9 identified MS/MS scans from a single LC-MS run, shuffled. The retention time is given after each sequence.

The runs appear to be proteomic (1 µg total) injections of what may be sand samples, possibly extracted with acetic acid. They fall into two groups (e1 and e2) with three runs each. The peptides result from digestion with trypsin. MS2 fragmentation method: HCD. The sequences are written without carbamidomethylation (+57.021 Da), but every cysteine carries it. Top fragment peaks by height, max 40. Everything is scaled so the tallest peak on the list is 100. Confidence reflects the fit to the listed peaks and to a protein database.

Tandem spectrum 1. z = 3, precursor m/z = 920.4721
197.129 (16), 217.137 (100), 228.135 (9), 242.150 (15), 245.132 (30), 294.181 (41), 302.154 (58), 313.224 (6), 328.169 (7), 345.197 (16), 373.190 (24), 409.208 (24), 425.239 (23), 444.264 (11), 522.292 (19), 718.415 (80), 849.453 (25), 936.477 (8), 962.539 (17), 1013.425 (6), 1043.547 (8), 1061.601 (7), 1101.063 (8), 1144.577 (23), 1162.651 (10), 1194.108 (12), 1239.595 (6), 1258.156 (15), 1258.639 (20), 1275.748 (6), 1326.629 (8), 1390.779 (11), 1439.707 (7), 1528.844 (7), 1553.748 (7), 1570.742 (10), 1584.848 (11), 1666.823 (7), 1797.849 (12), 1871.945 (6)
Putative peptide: MLGAVSDTLTDAGHDLTVLMPVIDFK [high]
Ion assignments: [(294.181, "y2"), (409.208, "y3"), (522.292, "y4"), (718.415, "y6"), (849.453, "y7"), (962.539, "y8"), (1061.601, "y9"), (1162.651, "y10"), (1275.748, "y11"), (1390.779, "y12"), (1584.848, "y14"), (1871.945, "y17"), (936.477, "y17^2+"), (1043.547, "y19^2+"), (1101.063, "y20^2+"), (1144.577, "y21^2+"), (1194.108, "y22^2+"), (245.132, "b2"), (302.154, "b3"), (373.190, "b4"), (217.137, "a2"), (345.197, "a4"), (197.129, "int(PV)"), (228.135, "int(GAV)"), (242.150, "int(LGA)"), (328.169, "int(MPV)"), (425.239, "int(PVID)")]
RT (min): 91.5

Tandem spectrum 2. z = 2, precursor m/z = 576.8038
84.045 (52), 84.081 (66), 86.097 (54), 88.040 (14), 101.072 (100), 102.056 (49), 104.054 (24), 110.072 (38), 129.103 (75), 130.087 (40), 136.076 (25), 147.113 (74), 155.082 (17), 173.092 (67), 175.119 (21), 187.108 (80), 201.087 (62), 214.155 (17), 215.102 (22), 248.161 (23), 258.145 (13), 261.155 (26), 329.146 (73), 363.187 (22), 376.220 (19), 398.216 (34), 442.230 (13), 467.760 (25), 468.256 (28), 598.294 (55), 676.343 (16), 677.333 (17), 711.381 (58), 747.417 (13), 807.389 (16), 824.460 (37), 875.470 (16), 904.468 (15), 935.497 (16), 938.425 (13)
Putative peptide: AEQLLAEHNK [high]
Ion assignments: [(147.113, "y1"), (261.155, "y2"), (398.216, "y3"), (598.294, "y5"), (711.381, "y6"), (824.460, "y7"), (201.087, "b2"), (329.146, "b3"), (442.230, "b4"), (129.103, "y1-H2O"), (130.087, "y1-NH3"), (935.497, "y8-NH3"), (467.760, "y8-H2O^2+"), (468.256, "y8-NH3^2+"), (173.092, "a2"), (84.045, "E-H2O immonium"), (84.081, "K-NH3 immonium"), (86.097, "L/I immonium"), (101.072, "Q immonium"), (102.056, "E immonium"), (110.072, "H immonium")]
RT (min): 12.7

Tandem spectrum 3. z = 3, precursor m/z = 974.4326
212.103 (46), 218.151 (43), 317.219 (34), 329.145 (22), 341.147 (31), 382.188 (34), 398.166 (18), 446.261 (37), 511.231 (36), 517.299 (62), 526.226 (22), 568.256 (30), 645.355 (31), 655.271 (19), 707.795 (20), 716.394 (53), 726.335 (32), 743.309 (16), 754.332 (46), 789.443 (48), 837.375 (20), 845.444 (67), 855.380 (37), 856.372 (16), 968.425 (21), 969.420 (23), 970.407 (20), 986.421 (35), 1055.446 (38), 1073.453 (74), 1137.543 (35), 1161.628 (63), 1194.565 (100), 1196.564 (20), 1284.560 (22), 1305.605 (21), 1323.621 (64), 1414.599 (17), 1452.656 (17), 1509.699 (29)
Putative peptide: MLHEGWTMSPNEGQEGYEEAQAEVAK [high]
Ion assignments: [(218.151, "y2"), (317.219, "y3"), (446.261, "y4"), (517.299, "y5"), (645.355, "y6"), (716.394, "y7"), (845.444, "y8"), (1137.543, "y10"), (1194.565, "y11"), (1323.621, "y12"), (726.335, "y13^2+"), (968.425, "y18^2+"), (382.188, "b3"), (511.231, "b4"), (568.256, "b5"), (754.332, "b6"), (855.380, "b7"), (986.421, "b8"), (1073.453, "b9"), (1284.560, "b11"), (1305.605, "y12-H2O"), (837.375, "b7-H2O"), (1055.446, "b9-H2O"), (212.103, "int(PN)"), (329.145, "int(EAQ)"), (341.147, "int(PNE)"), (398.166, "int(PNEG)"), (526.226, "int(PNEGQ)"), (655.271, "int(PNEGQE)")]
RT (min): 47.9

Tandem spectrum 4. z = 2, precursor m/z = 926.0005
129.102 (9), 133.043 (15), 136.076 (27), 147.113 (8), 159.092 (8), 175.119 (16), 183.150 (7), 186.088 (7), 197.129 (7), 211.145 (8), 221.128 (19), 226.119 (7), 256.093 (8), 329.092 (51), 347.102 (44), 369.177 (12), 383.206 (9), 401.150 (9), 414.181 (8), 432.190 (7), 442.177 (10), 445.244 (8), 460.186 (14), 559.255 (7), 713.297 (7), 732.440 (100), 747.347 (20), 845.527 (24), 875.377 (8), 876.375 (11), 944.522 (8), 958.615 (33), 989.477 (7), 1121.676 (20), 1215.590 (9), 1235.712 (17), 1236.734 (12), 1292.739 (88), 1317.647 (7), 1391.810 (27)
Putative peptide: EGCLVGNYLIPLYAIR [high]
Ion assignments: [(175.119, "y1"), (732.440, "y6"), (845.527, "y7"), (958.615, "y8"), (1121.676, "y9"), (1235.712, "y10"), (1292.739, "y11"), (1391.810, "y12"), (347.102, "b3"), (460.186, "b4"), (559.255, "b5"), (329.092, "b3-H2O"), (442.177, "b4-H2O"), (713.297, "b7-NH3"), (875.377, "b8-H2O"), (432.190, "a4"), (183.150, "int(IP-CO)"), (211.145, "int(IP)"), (445.244, "int(PLYA)"), (133.043, "C(cam) immonium"), (136.076, "Y immonium")]
RT (min): 77.4

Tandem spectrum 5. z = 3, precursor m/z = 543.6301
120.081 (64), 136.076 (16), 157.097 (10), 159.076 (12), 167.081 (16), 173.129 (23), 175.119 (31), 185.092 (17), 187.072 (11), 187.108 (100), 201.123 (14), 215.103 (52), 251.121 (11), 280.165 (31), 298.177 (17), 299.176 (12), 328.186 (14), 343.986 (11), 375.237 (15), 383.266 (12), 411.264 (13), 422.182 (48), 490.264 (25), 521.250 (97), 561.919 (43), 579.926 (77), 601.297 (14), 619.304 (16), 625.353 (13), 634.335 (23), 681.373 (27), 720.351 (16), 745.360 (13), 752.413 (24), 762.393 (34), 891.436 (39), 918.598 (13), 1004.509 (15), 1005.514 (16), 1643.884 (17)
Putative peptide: DVLPSILEQIVSCR [high]
Ion assignments: [(175.119, "y1"), (422.182, "y3"), (521.250, "y4"), (634.335, "y5"), (762.393, "y6"), (891.436, "y7"), (215.103, "b2"), (328.186, "b3"), (625.353, "b6"), (745.360, "y6-NH3"), (187.108, "a2"), (157.097, "int(PS-CO)"), (167.081, "int(PS-H2O)"), (173.129, "int(SI-CO)"), (185.092, "int(PS)"), (201.123, "int(SI)"), (280.165, "int(LPS-H2O)"), (298.177, "int(LPS)"), (411.264, "int(LPSI)")]
RT (min): 85.6

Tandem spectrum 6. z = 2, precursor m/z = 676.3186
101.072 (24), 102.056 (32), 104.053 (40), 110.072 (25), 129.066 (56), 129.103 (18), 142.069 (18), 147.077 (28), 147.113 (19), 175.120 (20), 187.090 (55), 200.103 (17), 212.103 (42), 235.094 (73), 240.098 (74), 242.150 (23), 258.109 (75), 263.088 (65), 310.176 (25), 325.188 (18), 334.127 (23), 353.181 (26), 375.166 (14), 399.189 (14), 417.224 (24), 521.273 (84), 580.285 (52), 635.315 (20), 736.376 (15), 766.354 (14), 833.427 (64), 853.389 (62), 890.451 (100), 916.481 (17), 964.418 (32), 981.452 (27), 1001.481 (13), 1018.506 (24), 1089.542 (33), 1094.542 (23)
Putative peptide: EQIQSMNPNYK [high]
Ion assignments: [(147.113, "y1"), (310.176, "y2"), (521.273, "y4"), (635.315, "y5"), (766.354, "y6"), (853.389, "y7"), (981.452, "y8"), (258.109, "b2"), (129.103, "y1-H2O"), (375.166, "y6-NH3^2+"), (964.418, "y8-NH3"), (240.098, "b2-H2O"), (353.181, "b3-H2O"), (102.056, "a1"), (101.072, "Q immonium"), (104.053, "M immonium")]
RT (min): 22.6

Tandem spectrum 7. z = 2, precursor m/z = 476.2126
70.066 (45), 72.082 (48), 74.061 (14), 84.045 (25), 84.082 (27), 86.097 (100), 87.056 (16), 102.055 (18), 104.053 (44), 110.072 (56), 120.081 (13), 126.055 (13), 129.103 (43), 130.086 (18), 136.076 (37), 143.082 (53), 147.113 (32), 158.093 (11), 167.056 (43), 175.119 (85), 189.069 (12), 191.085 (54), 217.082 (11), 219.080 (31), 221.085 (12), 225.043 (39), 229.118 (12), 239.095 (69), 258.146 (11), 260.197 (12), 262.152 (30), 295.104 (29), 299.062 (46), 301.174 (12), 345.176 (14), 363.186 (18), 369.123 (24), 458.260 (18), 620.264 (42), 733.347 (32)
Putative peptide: SMINEDSR [fairly high]
Ion assignments: [(175.119, "y1"), (262.152, "y2"), (620.264, "y5"), (733.347, "y6"), (219.080, "b2"), (158.093, "y1-NH3"), (191.085, "a2"), (84.045, "E-H2O immonium"), (86.097, "L/I immonium"), (87.056, "N immonium"), (102.055, "E immonium"), (104.053, "M immonium")]
RT (min): 13.5

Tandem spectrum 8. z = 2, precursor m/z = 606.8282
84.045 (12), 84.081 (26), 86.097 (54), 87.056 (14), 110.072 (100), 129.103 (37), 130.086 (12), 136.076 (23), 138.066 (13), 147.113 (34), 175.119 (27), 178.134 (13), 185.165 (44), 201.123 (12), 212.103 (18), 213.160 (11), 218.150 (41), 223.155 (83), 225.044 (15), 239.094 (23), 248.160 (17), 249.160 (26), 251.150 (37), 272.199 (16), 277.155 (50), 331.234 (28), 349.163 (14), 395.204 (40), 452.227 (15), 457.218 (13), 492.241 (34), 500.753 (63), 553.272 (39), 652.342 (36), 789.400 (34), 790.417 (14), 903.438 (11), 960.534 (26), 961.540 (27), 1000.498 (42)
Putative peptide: VLPNHVYNTR [high]
Ion assignments: [(175.119, "y1"), (553.272, "y4"), (652.342, "y5"), (789.400, "y6"), (395.204, "y6^2+"), (903.438, "y7"), (452.227, "y7^2+"), (1000.498, "y8"), (500.753, "y8^2+"), (213.160, "b2"), (492.241, "y8-NH3^2+"), (185.165, "a2"), (212.103, "int(PN)"), (349.163, "int(PNH)"), (86.097, "L/I immonium"), (87.056, "N immonium"), (110.072, "H immonium"), (136.076, "Y immonium")]
RT (min): 16.3

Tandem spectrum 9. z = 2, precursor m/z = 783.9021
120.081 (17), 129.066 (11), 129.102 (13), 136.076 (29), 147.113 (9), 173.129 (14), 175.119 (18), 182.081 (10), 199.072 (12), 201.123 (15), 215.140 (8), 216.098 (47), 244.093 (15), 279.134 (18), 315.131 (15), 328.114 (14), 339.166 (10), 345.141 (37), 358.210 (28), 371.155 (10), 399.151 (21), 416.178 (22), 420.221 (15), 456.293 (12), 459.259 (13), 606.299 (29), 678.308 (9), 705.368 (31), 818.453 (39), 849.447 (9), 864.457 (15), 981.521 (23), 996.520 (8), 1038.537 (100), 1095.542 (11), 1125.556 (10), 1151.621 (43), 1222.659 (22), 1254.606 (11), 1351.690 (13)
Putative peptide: TNEALGYIVWTGSR [high]
Ion assignments: [(175.119, "y1"), (420.221, "y4"), (606.299, "y5"), (705.368, "y6"), (818.453, "y7"), (981.521, "y8"), (1038.537, "y9"), (1151.621, "y10"), (1222.659, "y11"), (1351.690, "y12"), (216.098, "b2"), (345.141, "b3"), (416.178, "b4"), (199.072, "b2-NH3"), (328.114, "b3-NH3"), (399.151, "b4-NH3"), (244.093, "int(NE)"), (315.131, "int(NEA)"), (136.076, "Y immonium")]
RT (min): 57.3